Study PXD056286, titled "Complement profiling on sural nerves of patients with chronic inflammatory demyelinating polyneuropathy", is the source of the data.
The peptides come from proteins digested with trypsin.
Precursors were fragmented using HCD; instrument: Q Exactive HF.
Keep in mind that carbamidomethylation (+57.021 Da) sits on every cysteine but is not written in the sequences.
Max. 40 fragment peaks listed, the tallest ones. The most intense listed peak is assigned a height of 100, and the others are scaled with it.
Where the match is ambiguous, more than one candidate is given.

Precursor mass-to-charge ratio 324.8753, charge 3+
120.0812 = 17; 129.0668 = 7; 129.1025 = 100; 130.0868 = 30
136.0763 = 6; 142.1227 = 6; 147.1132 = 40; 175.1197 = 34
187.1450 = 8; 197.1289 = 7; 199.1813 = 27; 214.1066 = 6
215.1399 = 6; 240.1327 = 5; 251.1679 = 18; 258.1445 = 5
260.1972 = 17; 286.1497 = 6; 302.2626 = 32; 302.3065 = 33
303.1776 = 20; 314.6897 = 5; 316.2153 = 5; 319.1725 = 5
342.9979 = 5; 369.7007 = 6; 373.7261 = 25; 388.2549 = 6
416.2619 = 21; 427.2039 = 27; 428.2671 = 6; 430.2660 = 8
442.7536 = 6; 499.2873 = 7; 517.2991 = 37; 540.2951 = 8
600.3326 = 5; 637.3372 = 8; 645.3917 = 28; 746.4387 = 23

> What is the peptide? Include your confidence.
LLTKEQLK
Certainty: 0.99

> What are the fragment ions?
129.1025 (y1-H2O+) | 130.0868 (y1-NH3+) | 147.1132 (y1+) | 199.1813 (a2+) | 260.1972 (y2+) | 314.6897 (y5-NH3++) | 373.7261 (y6++) | 388.2549 (y3+) | 430.2660 (y7++) | 499.2873 (y4-H2O+) | 517.2991 (y4+) | 645.3917 (y5+) | 746.4387 (y6+)

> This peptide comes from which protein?
Serpin H1 (SERPINH1, P50454), residues 284 to 291.

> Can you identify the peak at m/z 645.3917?
The signal at m/z 645.3917 is annotated y5+: the last 5 residues (KEQLK), charge 1+.

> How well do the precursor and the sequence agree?
From the calculated m/z, 324.8745, an error of +2.6 ppm follows.